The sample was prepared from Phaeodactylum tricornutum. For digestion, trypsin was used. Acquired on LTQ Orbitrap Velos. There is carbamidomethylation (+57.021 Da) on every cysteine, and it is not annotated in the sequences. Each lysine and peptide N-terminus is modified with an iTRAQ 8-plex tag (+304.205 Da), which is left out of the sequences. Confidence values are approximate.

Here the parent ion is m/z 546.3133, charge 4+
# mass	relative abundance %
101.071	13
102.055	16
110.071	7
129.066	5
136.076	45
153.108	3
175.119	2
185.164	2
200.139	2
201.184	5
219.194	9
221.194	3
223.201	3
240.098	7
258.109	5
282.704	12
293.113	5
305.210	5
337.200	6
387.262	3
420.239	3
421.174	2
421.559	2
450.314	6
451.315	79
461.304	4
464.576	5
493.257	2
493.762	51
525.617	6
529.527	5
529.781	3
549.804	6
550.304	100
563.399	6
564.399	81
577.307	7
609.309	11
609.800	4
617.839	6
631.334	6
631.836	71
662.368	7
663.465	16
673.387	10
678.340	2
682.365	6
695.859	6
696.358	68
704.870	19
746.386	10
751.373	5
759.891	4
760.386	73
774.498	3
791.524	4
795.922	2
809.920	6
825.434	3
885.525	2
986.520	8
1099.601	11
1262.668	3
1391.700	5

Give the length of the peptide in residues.
It contains 13 residues.

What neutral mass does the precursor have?
M = (m/z − 1.00728) × 4 = 2181.224 Da.

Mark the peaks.
m/z 451.315: y1
m/z 564.399: y2
m/z 282.704: y2^2
m/z 663.465: y3
m/z 791.524: y4
m/z 673.387: b3
m/z 337.200: b3^2
m/z 986.520: b6
m/z 493.762: b6^2
m/z 1099.601: b7
m/z 550.304: b7^2
m/z 1262.668: b8
m/z 631.836: b8^2
m/z 1391.700: b9
m/z 696.358: b9^2
m/z 760.386: b10^2
m/z 809.920: b11^2
m/z 774.498: y4-NH3
m/z 751.373: b10-H2O^2
m/z 240.098: int. EQ-H2O
m/z 258.109: int. EQ
m/z 293.113: int. YE
m/z 101.071: immonium Q
m/z 102.055: immonium E
m/z 136.076: immonium Y
m/z 305.210: cleaved tag

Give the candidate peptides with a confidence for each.
RPDPTDLYEQVLK 99%

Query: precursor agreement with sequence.
The mass error is -0.6 ppm, as the calculated m/z is 546.3136.

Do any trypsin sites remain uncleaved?
None were missed.

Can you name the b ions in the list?
b3, b6, b7, b8, b9, b10 and b11.

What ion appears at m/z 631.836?
The peak at m/z 631.836 is b8^2: the first 8 residues (RPDPTDLY), charge 2+.